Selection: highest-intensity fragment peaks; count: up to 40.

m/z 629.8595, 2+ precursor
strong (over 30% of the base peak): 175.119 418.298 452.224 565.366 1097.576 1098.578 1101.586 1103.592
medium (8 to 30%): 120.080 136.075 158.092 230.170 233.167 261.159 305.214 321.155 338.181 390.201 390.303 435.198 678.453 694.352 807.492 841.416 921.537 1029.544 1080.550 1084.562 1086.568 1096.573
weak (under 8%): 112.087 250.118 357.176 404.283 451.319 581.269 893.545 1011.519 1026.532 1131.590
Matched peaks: y1 +R = 175.119, y2 +Y = 338.181, y3 +N = 452.224, y4 +E = 581.269, y5 +L = 694.352, y6 +F = 841.416, b1 +[TMTpro]-I = 418.298, b2 +F = 565.366, b3 +L = 678.453, b4 +E = 807.492, b5 +N = 921.537, y1-NH3 = 158.092, y2-NH3 = 321.155, y3-NH3 = 435.198, a1 = 390.303, a5 = 893.545, FL internal = 261.159, LEN internal = 357.176, FLE internal = 390.201, immonium R-NH3 = 112.087, immonium F = 120.080, immonium Y = 136.075, whole tag = 305.214
Interpretation: [TMTpro]-IFLENYR
Match confidence: 99%
Not ruled out: none
Modifications: a TMTpro tag on the N-terminus
Theoretical neutral mass: 1257.7042 Da
Mass error: +0.2 ppm
Bond coverage: 6 of 6
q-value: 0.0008

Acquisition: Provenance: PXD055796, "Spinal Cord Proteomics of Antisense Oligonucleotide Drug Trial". Sample origin: Homo sapiens. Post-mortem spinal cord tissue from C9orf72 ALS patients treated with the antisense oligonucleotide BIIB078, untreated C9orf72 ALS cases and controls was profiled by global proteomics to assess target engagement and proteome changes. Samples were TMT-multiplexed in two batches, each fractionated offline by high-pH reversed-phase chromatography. Sample details: run type: fraction series; material: spinal cord tissue; extract: high-pH reversed-phase peptide fraction; fraction: 06. For digestion, trypsin was used. The instrument was Orbitrap Astral, and the fragmentation method was HCD.